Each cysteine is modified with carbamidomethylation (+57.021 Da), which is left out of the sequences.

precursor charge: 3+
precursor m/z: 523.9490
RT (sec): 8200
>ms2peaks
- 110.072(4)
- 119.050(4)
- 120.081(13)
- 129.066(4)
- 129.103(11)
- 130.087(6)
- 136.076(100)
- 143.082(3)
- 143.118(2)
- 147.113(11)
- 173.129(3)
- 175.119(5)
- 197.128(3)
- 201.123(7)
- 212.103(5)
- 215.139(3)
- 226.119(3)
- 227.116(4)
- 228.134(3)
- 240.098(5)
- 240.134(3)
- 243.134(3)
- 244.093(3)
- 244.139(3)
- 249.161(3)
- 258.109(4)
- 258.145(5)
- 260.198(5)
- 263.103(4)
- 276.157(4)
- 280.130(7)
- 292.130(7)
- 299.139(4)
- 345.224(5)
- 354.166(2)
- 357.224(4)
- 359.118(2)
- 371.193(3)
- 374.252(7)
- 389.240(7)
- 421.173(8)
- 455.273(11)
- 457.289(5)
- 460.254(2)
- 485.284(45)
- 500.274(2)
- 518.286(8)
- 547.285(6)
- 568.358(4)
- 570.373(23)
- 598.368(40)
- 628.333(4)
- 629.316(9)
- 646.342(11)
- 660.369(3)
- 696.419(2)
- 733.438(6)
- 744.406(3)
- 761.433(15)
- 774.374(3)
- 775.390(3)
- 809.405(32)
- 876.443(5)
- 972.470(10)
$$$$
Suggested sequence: SRLQIYYQELEK
Confidence: 99%
Other contenders: -
Calculated mass: 1568.8199 Da; Matched intensity: 74%; Backbone bonds with an ion: 10 of 11; Protein: Cytoplasmic dynein 2 heavy chain 1 (DYNC2H1, Q8NCM8); Measured neutral mass: 1568.825 Da
Fragment matches: 129.10: y1-H2O, 130.09: y1-NH3, 136.08: imm. Y, 147.11: y1, 215.14: internal EL-CO, 227.12: b2-NH3, 240.10: internal QE-H2O, 243.13: internal EL, 244.14: b2, 258.11: internal QE, 258.15: y2-H2O, 276.16: y2, 292.13: internal YQ, 357.22: b3, 371.19: internal QEL, 389.24: y3, 421.17: internal YQE, 457.29: a4, 485.28: b4, 500.27: y4-H2O, 518.29: y4, 570.37: a5, 598.37: b5, 628.33: y5-H2O, 629.32: y5-NH3, 646.34: y5, 733.44: a6, 744.41: b6-NH3, 761.43: b6, 809.41: y6, 972.47: y7

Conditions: The sample material stems from Homo sapiens. Sample details: strain: HEK293T; material: cells; method: Q Exactive, data-dependent MS/MS. Proteins were subjected to digestion with trypsin. Frag. method: HCD.